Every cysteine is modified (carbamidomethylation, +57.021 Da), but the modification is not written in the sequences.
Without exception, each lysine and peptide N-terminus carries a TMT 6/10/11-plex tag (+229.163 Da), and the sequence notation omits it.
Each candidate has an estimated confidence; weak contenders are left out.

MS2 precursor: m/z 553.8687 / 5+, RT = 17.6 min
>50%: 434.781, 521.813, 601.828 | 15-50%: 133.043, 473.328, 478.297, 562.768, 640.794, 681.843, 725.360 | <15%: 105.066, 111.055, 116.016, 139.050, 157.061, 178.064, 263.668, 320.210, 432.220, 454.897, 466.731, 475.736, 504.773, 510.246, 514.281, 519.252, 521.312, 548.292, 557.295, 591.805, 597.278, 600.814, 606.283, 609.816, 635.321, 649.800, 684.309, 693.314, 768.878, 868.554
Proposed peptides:
1) RAS(ph)IGSSSSSSSCCSSPAARPK, probability 0.85
2) other, probability 0.15
Precursor mass error: +1.2 ppm
Matched intensity: 75%
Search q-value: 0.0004
Organism: Danio rerio
Measured neutral mass: 2764.307 Da
Residues the ladder does not order: R1-S10, P17-R20, P21-K22
Assignments: 601.83 (y9²⁺) | 521.81 (y8²⁺) | 434.78 (y6²⁺) | 681.84 (y10²⁺) | 478.30 (y7²⁺) | 133.04 (immonium C(cam)) | 562.77 (b9-H2O²⁺) | 473.33 (y2) | 725.36 (y11²⁺) | 606.28 (b10-H2O²⁺) | 649.80 (b11-H2O²⁺) | 432.22 (b6-H2O²⁺) | 519.25 (b8-H2O²⁺) | 320.21 (b4-H3PO4²⁺) | 454.90 (y10³⁺) | 475.74 (b7-H2O²⁺) | 768.88 (y12²⁺) | 693.31 (b12-H2O²⁺) | 609.82 (b11-H3PO4²⁺) | 263.67 (b3-H3PO4²⁺) | 868.55 (y6)

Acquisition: The analysed material came from Danio rerio. Sample details: material: liver; extract: IMAC phosphopeptide enrichment; tmt mix: wild type and elovl6 knockout livers. Protein digestion was performed with trypsin. Instrument: Q Exactive Plus; fragmentation: HCD.